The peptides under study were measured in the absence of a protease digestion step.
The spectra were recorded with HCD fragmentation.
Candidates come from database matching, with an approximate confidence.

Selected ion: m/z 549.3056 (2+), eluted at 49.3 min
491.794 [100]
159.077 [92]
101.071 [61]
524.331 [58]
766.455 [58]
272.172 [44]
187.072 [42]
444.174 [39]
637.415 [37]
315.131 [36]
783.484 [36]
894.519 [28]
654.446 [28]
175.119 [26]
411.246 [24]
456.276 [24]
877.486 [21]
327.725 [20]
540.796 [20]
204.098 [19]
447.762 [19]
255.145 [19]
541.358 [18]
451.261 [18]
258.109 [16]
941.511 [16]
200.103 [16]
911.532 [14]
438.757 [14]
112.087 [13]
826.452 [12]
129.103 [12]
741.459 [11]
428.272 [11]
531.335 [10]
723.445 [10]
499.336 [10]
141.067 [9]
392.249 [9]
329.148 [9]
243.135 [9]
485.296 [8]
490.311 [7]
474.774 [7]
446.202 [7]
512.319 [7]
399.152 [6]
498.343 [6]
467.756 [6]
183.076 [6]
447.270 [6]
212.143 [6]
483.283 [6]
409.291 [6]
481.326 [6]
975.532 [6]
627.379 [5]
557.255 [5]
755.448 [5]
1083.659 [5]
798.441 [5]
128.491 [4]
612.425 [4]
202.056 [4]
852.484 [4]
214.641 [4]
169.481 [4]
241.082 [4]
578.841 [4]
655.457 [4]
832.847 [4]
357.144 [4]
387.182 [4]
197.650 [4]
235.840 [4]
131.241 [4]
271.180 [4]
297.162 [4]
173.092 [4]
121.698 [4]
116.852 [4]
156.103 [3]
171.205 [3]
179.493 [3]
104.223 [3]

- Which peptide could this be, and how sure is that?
  DAQEIIRPR [0.99]

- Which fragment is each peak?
  y8^2 (491.794) | a2 (159.077) | imm. Q (101.071) | y4-NH3 (524.331) | y6-NH3 (766.455) | y2 (272.172) | b2 (187.072) | b4 (444.174) | y5-NH3 (637.415) | b3 (315.131) | y6 (783.484) | y7-NH3 (894.519) | y5 (654.446) | y1 (175.119) | y3-NH3 (411.246) | y7^2 (456.276) | y5^2 (327.725) | p-NH3^2 (540.796) | y7-NH3^2 (447.762) | y2-NH3 (255.145) | y4 (541.358) | int(QE) (258.109) | int(AQ) (200.103) | imm. R-NH3 (112.087) | y3 (428.272) | y6^2 (392.249) | int(AQE) (329.148) | int(EI) (243.135) | int(EIIR) (512.319) | y7-H2O^2 (447.270) | y8-NH3^2 (483.283) | b5 (557.255) | y4^2 (271.180)

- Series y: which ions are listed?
  y1, y2, y3, y4, y5, y6, y7 and y8.

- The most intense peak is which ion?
  That's y8^2 at m/z 491.794, in other words the last 8 residues (AQEIIRPR), charge 2+.

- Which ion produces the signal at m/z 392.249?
  m/z 392.249: y6^2, the last 6 residues (EIIRPR), charge 2+.